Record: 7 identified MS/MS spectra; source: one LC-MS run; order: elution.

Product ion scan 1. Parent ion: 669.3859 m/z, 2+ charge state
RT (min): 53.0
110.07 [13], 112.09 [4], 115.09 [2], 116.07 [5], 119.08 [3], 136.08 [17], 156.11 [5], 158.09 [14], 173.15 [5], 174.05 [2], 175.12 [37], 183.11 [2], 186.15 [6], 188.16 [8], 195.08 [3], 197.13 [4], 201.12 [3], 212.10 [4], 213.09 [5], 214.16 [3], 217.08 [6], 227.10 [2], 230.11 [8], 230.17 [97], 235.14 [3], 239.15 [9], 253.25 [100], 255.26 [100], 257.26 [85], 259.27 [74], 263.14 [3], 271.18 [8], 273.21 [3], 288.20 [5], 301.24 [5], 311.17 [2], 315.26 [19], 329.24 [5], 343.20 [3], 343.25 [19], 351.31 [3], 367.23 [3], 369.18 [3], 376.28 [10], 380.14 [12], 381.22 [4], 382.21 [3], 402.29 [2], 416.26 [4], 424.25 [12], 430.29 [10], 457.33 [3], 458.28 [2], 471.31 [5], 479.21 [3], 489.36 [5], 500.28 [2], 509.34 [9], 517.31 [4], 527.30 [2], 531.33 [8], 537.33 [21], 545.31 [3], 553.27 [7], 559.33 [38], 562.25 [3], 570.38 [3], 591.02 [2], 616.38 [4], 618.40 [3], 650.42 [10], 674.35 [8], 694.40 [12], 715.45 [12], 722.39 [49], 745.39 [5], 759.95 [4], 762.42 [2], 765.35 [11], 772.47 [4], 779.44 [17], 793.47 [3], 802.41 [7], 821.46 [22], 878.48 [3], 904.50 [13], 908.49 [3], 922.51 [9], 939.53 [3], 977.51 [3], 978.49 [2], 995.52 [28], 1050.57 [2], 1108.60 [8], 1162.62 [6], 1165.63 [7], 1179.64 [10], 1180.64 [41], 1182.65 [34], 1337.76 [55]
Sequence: (+229.16)-ISEYVTQLR [0.99]
PTMs: a TMT 6/10/11-plex tag on the N-terminus | Elemental formula: C57[13C]4H101N14[15N]O18 | Mass error: +1.4 ppm
Matched peaks: immonium R-NH3 = 112.09, immonium Y = 136.08, y1-NH3 = 158.09, y1 = 175.12, tag ion = 230.17, y2-NH3 = 271.18, y2 = 288.20, a1 = 315.26, TQL internal = 343.20, b1 = 343.25, SEY internal = 380.14, a2 = 402.29, y3 = 416.26, b2 = 430.29, SEYV internal = 479.21, y4-NH3 = 500.28, y4 = 517.31, a3 = 531.33, b3 = 559.33, y5 = 616.38, a4 = 694.40, b4 = 722.39, y6-NH3 = 762.42, y6 = 779.44, a5 = 793.47, b5 = 821.46, b6-H2O = 904.50, y7 = 908.49, b6 = 922.51, y8-H2O = 977.51, y8-NH3 = 978.49, y8 = 995.52, b7 = 1050.57, precursor = 1337.76

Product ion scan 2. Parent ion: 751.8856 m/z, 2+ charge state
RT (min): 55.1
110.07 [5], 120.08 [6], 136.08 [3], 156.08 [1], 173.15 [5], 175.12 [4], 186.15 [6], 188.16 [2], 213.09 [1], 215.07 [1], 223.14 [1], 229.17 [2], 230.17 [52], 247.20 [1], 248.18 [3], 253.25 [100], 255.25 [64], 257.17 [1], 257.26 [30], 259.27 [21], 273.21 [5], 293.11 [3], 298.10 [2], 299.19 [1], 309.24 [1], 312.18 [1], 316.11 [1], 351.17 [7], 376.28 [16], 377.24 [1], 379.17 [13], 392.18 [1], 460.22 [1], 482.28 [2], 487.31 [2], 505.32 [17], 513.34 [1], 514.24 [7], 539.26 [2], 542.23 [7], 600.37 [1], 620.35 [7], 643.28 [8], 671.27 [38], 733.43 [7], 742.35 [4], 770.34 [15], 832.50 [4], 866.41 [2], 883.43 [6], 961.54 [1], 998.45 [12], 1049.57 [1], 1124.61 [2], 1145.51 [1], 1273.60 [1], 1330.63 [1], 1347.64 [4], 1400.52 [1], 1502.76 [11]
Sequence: [+229.1629]-C[+45.9877]YEVIDEK[+229.1629] [0.90]
Matched peaks: immonium Y = 136.08, tag ion = 230.17, a1 = 351.17, y1 = 376.28, b1 = 379.17, YEV internal = 392.18, y2-H2O = 487.31, y2 = 505.32, a2 = 514.24, b2 = 542.23, y3 = 620.35, a3 = 643.28, b3 = 671.27, y4 = 733.43, a4 = 742.35, b4 = 770.34, y5 = 832.50, b5 = 883.43, y6 = 961.54, b6 = 998.45, y7 = 1124.61, precursor = 1502.76

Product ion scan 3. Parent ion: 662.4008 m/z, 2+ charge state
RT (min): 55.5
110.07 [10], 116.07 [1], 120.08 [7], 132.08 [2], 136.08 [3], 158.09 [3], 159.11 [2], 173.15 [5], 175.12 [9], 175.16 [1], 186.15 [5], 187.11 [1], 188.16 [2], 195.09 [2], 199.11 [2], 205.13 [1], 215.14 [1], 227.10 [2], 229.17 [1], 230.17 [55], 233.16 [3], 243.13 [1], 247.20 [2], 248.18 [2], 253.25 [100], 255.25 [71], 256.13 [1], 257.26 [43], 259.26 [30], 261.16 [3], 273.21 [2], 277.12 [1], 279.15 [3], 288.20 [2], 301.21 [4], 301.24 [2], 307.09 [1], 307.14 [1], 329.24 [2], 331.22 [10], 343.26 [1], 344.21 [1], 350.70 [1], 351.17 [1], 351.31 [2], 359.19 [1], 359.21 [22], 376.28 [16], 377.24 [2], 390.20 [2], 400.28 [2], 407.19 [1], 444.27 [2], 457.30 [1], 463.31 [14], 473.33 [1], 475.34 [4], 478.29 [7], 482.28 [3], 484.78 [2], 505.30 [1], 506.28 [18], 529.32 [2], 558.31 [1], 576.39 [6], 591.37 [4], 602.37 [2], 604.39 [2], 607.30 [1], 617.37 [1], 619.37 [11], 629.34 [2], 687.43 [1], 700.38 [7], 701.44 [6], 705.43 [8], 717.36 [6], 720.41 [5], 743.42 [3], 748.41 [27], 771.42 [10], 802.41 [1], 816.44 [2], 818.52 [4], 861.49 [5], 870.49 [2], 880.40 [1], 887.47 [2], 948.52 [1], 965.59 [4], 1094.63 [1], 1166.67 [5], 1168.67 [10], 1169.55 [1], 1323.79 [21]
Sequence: (+229.16)-EFIEISK(+229.16) [0.95]
PTMs: a TMT 6/10/11-plex tag on the N-terminus and a TMT 6/10/11-plex tag on K7 | Elemental formula: C56[13C]8H104N10[15N]2O17 | Mass error: +1.4 ppm
Matched peaks: immonium F = 120.08, tag ion = 230.17, a1 = 331.22, y4-H2O²⁺ = 344.21, b1 = 359.21, y1 = 376.28, FIE internal = 390.20, y2 = 463.31, a2 = 478.29, b2 = 506.28, y3 = 576.39, a3 = 591.37, b3 = 619.37, y4-H2O = 687.43, y4 = 705.43, a4 = 720.41, b4 = 748.41, y5 = 818.52, b5 = 861.49, b6 = 948.52, y6 = 965.59, precursor = 1323.79

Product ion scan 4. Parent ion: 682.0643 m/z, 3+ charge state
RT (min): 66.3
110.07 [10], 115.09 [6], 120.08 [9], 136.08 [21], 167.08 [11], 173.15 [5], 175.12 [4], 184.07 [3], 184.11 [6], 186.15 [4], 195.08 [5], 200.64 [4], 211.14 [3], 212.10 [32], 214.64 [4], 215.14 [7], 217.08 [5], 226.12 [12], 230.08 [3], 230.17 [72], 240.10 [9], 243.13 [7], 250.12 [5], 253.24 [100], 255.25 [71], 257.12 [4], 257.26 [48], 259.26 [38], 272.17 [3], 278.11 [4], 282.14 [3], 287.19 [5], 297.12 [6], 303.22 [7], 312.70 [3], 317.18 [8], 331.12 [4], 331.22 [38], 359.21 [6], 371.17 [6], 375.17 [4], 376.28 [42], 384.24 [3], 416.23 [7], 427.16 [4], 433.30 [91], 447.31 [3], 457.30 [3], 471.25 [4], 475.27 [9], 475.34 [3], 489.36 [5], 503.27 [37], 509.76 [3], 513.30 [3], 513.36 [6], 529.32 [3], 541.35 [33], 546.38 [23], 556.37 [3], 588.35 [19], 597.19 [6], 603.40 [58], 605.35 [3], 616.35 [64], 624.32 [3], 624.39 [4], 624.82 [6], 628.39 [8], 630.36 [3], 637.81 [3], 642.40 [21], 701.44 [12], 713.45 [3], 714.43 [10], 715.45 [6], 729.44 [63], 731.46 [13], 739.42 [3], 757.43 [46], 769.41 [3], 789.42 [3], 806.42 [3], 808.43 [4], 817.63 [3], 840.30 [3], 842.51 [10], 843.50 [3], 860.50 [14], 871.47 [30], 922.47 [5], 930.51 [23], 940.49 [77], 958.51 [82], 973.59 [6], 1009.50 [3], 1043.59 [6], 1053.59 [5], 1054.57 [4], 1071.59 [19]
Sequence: (+229.16)-TPLTDNSIIEQGLGK(+229.16) [0.99]
PTMs: a TMT 6/10/11-plex tag on the N-terminus and a TMT 6/10/11-plex tag on K15 | Elemental formula: C84[13C]8H156N20[15N]2O29 | Mass error: +4.5 ppm
Matched peaks: PL internal = 211.14, LT internal = 215.14, TD internal = 217.08, DN internal = 230.08, tag ion = 230.17, IE internal = 243.13, a1 = 303.22, TDN internal = 331.12, b1 = 331.22, y1 = 376.28, y2 = 433.30, a3 = 513.36, b3 = 541.35, y3 = 546.38, y4 = 603.40, b4-H2O = 624.39, b4 = 642.40, y5-NH3 = 714.43, a5 = 729.44, y5 = 731.46, b5-H2O = 739.42, b5 = 757.43, y6 = 860.50, b6 = 871.47, a7 = 930.51, b7-H2O = 940.49, b7 = 958.51, y7 = 973.59, a8 = 1043.59, b8-NH3 = 1054.57, b8 = 1071.59

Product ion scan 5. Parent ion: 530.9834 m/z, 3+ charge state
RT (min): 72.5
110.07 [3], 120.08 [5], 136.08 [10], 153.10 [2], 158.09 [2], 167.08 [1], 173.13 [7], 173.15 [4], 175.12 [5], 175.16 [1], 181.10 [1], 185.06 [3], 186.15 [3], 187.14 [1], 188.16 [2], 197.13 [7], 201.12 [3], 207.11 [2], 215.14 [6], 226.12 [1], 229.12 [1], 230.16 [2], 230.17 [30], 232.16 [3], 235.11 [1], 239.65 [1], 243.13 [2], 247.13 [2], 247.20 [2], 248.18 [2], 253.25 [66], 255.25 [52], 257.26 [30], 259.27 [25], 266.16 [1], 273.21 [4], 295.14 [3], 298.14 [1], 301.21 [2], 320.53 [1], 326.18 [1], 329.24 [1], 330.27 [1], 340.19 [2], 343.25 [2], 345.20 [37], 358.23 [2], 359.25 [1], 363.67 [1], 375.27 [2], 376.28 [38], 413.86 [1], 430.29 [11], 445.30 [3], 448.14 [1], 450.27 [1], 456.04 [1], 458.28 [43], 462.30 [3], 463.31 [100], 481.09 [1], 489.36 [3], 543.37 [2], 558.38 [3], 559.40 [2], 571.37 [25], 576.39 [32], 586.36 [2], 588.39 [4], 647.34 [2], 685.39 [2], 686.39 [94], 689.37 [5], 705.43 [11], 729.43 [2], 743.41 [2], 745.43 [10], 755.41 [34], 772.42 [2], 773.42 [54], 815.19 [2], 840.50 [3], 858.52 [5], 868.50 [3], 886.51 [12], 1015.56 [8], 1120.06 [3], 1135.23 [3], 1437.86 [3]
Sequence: (+229.16)-DLLDSLEISK(+229.16) [0.99]
PTMs: a TMT 6/10/11-plex tag on the N-terminus and a TMT 6/10/11-plex tag on K10 | Elemental formula: C65[13C]8H125N13[15N]2O23 | Mass error: +0.1 ppm
Matched peaks: SL-CO internal = 173.13, SL internal = 201.12, LE-CO internal = 215.14, LD internal = 229.12, tag ion = 230.17, y2²⁺ = 232.16, LE internal = 243.13, b1 = 345.20, y1-NH3 = 359.25, y1 = 376.28, a2 = 430.29, y2-H2O = 445.30, b2 = 458.28, y2 = 463.31, a3 = 543.37, y3-H2O = 558.38, b3 = 571.37, y3 = 576.39, b4 = 686.39, y4 = 705.43, a5 = 745.43, b5-H2O = 755.41, b5 = 773.42, a6 = 858.52, b6-H2O = 868.50, b6 = 886.51, b7 = 1015.56

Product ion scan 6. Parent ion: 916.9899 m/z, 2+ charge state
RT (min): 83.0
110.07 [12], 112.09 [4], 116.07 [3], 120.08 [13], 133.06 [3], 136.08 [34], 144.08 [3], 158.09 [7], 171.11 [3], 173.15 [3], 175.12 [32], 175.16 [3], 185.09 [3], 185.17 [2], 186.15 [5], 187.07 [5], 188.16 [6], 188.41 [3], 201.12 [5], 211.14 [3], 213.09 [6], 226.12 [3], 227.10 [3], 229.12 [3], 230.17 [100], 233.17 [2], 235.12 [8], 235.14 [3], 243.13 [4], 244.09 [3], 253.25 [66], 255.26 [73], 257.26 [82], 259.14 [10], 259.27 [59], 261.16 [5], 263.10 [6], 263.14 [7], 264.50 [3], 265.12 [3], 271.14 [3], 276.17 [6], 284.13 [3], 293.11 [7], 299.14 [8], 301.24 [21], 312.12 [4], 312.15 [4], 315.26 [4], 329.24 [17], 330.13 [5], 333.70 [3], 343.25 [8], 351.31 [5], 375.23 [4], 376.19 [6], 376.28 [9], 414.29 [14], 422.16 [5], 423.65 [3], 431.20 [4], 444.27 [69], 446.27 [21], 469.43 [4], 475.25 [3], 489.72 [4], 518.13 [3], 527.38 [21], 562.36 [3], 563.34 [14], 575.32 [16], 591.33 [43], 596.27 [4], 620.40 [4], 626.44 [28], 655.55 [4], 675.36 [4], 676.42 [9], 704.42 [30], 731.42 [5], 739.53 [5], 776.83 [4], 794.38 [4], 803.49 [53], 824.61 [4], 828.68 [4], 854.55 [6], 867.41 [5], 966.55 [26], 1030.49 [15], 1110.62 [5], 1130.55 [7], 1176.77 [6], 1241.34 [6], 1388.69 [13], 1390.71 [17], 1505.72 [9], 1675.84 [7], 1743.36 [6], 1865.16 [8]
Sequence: (+229.16)-VDFIVYYEEAVTR [0.99]
PTMs: a TMT 6/10/11-plex tag on the N-terminus | Elemental formula: C83[13C]4H130N17[15N]O25 | Mass error: +5.1 ppm
Matched peaks: immonium R-NH3 = 112.09, immonium F = 120.08, immonium Y = 136.08, y1-NH3 = 158.09, y1 = 175.12, tag ion = 230.17, y2-NH3 = 259.14, y2 = 276.17, a1 = 301.24, EEA-H2O internal = 312.12, b1 = 329.24, EEA internal = 330.13, y3 = 375.23, DFI internal = 376.19, YEE internal = 422.16, b2 = 444.27, y4 = 446.27, DFIV internal = 475.25, a3 = 563.34, y5 = 575.32, b3 = 591.33, a4 = 676.42, b4 = 704.42, b5 = 803.49, y7 = 867.41, b6 = 966.55, y8 = 1030.49

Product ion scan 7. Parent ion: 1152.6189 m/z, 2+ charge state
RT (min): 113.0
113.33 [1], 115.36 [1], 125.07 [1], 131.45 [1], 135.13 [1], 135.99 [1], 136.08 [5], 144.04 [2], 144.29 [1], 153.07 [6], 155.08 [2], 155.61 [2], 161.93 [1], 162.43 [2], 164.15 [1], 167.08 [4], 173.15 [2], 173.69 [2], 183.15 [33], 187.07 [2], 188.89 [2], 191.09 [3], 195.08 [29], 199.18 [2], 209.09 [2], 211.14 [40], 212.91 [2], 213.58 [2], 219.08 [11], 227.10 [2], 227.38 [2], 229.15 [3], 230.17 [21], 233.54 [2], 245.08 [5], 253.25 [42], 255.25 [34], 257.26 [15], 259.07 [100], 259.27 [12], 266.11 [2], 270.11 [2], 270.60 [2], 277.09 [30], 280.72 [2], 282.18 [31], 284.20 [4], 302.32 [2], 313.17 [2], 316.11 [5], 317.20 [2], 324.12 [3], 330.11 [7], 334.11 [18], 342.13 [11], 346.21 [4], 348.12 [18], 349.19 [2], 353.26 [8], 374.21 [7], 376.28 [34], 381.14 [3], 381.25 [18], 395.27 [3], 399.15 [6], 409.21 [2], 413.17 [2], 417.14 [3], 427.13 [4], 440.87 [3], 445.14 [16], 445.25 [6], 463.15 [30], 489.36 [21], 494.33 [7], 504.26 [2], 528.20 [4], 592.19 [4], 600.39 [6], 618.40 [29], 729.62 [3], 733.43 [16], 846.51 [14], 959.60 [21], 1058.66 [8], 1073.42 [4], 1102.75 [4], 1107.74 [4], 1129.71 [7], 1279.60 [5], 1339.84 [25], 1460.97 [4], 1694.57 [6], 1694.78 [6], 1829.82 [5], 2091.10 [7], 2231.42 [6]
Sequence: (+42.01)-SM(+15.99)ADEPLYPIAVLIDELK(+229.16) [0.99]
PTMs: acetylation on the N-terminus, oxidation on M2 and a TMT 6/10/11-plex tag on K18 | Elemental formula: C102[13C]4H171N20[15N]O33S | Mass error: +2.6 ppm
Matched peaks: immonium Y = 136.08, PL-CO internal = 183.15, AD internal = 187.07, M(+15.99)A-CO internal = 191.09, EP-H2O internal = 209.09, PL internal = 211.14, M(+15.99)A internal = 219.08, EP internal = 227.10, tag ion = 230.17, DE internal = 245.08, b2-H2O = 259.07, b2 = 277.09, PIA internal = 282.18, IAV internal = 284.20, ADE internal = 316.11, DEP-H2O internal = 324.12, b3-H2O = 330.11, M(+15.99)AD internal = 334.11, DEP internal = 342.13, b3 = 348.12, PLY internal = 374.21, y1 = 376.28, PIAV internal = 381.25, b4-CH4SO = 399.15, ADEP internal = 413.17, b4-H2O = 445.14, YPIA internal = 445.25, b4 = 463.15, y2 = 489.36, PIAVL internal = 494.33, b5-CH4SO = 528.20, b5 = 592.19, y3-H2O = 600.39, y3 = 618.40, y4 = 733.43, y5 = 846.51, y6 = 959.60, y7 = 1058.66, y8 = 1129.71, y10 = 1339.84

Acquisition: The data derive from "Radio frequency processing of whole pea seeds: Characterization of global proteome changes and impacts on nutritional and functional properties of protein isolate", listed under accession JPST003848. Species: Lathyrus oleraceus subsp. oleraceus. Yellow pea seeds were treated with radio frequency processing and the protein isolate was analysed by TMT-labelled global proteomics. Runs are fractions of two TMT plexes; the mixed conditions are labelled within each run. Sample conditions: material: seed protein isolate. The proteins had been digested by trypsin. Analysis was carried out on Q Exactive.